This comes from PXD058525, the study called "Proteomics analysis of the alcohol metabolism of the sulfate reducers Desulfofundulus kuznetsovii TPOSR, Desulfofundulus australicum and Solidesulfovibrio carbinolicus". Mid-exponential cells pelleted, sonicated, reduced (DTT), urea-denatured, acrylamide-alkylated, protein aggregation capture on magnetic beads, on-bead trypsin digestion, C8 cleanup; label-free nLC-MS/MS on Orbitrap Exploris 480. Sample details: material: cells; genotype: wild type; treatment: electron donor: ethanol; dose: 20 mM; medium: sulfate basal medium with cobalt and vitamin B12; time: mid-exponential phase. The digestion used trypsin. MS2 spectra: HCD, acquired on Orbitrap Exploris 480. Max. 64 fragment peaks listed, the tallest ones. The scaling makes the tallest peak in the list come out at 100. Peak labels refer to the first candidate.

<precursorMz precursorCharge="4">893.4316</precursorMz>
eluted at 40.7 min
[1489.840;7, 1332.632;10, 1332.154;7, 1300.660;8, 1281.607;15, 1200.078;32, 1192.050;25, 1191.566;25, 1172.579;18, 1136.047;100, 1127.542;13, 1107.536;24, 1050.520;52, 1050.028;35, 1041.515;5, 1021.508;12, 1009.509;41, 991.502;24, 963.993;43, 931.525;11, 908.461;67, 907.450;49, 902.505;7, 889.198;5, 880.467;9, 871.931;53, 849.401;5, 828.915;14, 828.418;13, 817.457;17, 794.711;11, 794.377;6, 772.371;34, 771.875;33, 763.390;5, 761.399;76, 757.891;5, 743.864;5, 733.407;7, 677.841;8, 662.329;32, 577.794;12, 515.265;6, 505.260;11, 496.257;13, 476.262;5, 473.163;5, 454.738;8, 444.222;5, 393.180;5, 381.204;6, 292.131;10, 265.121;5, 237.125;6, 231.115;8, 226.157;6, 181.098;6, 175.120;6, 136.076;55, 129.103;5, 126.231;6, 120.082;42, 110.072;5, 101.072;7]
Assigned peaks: y1 175.12; y3^2 181.10; y9 1041.52; y10^2 577.79; y12^2 677.84; y14^2 771.88; y15^2 828.42; y16^2 871.93; y17^2 907.45; y18^2 963.99; y19^2 1021.51; y20^2 1050.03; y21^2 1107.54; y22^2 1136.05; y23^2 1200.08; y24^2 1281.61; y25^2 1332.15; b4 444.22; b5 515.27; b6 662.33; b7 761.40; b7^2 381.20; b8 908.46; b8^2 454.74; b9 1009.51; b9^2 505.26; b10 1172.58; b11 1300.66; y22-NH3^2 1127.54; y23-NH3^2 1191.57; b9-H2O 991.50; b9-H2O^2 496.26; a7 733.41; internal-TY-CO 237.13; internal-TY 265.12; internal-YQ 292.13; internal-TYQ 393.18; imm(Q) 101.07; imm(H) 110.07; imm(F) 120.08; imm(Y) 136.08; y14^2 M+1 772.37; y15^2 M+1 828.92
Sequences that fit:
* ARTDAFVFTYQGDGDLASIGMAEIMHAANRGER, secure
PTMs: none; Molecular formula: C152H236N46O50S2; Monoisotopic mass: 3569.6780 Da; Bond coverage: 21 of 32; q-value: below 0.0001; Residues the ladder does not order: A1-D4, G20-M21, A22-E23, M25-R30, G31-E32